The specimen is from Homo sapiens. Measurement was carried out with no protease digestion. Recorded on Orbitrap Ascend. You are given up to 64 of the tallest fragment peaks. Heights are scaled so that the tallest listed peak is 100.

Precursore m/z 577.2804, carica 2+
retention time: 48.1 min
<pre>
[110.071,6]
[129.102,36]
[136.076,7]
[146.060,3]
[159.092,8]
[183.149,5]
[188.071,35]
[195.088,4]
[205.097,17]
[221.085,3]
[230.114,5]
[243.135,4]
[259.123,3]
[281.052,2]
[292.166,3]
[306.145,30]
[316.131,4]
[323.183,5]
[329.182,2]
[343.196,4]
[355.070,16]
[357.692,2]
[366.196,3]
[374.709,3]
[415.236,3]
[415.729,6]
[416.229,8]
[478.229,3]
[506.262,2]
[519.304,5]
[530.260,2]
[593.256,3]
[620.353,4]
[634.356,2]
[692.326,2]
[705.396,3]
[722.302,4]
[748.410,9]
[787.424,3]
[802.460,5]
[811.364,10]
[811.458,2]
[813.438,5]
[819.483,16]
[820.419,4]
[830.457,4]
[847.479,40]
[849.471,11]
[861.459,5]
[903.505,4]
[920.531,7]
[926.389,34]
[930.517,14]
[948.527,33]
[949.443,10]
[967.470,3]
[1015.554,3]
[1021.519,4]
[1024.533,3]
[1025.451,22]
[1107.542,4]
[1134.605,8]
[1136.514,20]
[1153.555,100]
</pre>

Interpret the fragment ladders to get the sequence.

The precursor at m/z 577.2804, charge 2+, has a neutral mass of 1152.546 Da.

y series, C-terminal end first, starting from the mass of water plus a proton (19.018):
y1 205.097: +186.079 = W
y? 811.364: +606.267 = an open gap
y? 926.389: +115.025 = D
y? 1025.451: +99.062 = V
Subtracting the last y ion from MH+: 128.10 = K

b series, read from the N-terminus, beginning at a proton (1.007):
b? 343.196: +342.189 = maybe R + W; order not shown
b? 506.262: +163.066 = Y
b? 634.356: +128.094 = K
b? 705.396: +71.040 = A
b? 820.419: +115.023 = D
Delta (MH+ - H2O - last b): 315.12 = maybe E + W; order not shown

b 820.419 plus y 205.097 differs from the neutral mass plus two protons by 129.04 = E

The assignment is KVDYKADEW, and calculation gives its mass as 1152.545 Da.

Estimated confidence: very strong
Peak identities:
m/z 205.10: y1
m/z 811.36: y6
m/z 926.39: y7
m/z 1025.45: y8
m/z 343.20: b3
m/z 506.26: b4
m/z 634.36: b5
m/z 705.40: b6
m/z 820.42: b7
m/z 316.13: y2-18
m/z 1153.56: prec
m/z 136.08: imm Y
m/z 159.09: imm W
Another precursor seems to contribute: HGKPVTQVTW/2 at m/z 576.81, with b2 195.09, y2 306.15, b3 323.18, b5 519.30, b6 620.35, b7 748.41, b8 847.48, b9 948.53, y9 1015.55